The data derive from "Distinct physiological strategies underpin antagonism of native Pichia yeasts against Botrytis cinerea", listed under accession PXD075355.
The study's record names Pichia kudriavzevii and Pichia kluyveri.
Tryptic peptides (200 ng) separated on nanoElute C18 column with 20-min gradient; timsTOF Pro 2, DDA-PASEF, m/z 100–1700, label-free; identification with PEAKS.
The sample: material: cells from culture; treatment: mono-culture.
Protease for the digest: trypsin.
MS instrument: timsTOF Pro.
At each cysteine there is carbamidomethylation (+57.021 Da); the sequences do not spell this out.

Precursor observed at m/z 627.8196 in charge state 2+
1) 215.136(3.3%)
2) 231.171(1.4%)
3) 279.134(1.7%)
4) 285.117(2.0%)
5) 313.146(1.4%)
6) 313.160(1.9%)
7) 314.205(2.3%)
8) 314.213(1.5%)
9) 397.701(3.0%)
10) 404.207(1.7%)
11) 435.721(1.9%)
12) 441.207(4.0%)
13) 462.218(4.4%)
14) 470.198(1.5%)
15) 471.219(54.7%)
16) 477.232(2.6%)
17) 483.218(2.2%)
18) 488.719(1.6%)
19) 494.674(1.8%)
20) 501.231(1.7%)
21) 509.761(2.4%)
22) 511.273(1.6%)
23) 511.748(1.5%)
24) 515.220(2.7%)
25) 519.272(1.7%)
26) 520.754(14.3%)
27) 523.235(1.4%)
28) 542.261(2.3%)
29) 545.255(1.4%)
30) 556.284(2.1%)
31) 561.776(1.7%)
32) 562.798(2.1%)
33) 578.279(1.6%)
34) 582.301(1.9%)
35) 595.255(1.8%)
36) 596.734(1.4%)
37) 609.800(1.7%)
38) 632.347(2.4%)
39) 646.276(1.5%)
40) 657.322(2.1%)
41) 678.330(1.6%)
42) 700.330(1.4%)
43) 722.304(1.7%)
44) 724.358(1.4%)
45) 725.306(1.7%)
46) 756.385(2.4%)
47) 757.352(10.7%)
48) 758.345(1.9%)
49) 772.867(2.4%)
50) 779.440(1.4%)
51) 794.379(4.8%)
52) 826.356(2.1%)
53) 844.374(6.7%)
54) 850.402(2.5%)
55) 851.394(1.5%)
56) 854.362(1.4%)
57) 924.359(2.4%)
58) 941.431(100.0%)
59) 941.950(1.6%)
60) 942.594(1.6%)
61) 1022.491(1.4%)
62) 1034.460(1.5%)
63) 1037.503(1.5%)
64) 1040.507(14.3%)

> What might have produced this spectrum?
TIVPSGASTGVHE
Confidence in the match: secure, 99%

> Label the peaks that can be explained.
941.43 -> y10, 471.22 -> y10^2+, 520.75 -> y11^2+, 1040.51 -> y11, 757.35 -> y8, 844.37 -> y9, 462.22 -> y10-18^2+, 441.21 -> y4, 215.14 -> b2, 542.26 -> y5, 314.21 -> b3, 826.36 -> y9-18, 285.12 -> y2, 501.23 -> internal PSGAST, 511.75 -> y11-18^2+, 1022.49 -> y11-18, 700.33 -> y7

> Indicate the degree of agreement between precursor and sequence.
Error in ppm: -0.4 (calculated m/z 627.8199).

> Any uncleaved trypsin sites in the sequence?
Missed sites: 0.

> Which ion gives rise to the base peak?
The signal at m/z 941.431 corresponds to y10, namely the last 10 residues (PSGASTGVHE), charge 1+.

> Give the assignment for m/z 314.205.
The peak at m/z 314.205 comes from b3, that is, the first 3 residues (TIV), charge 1+.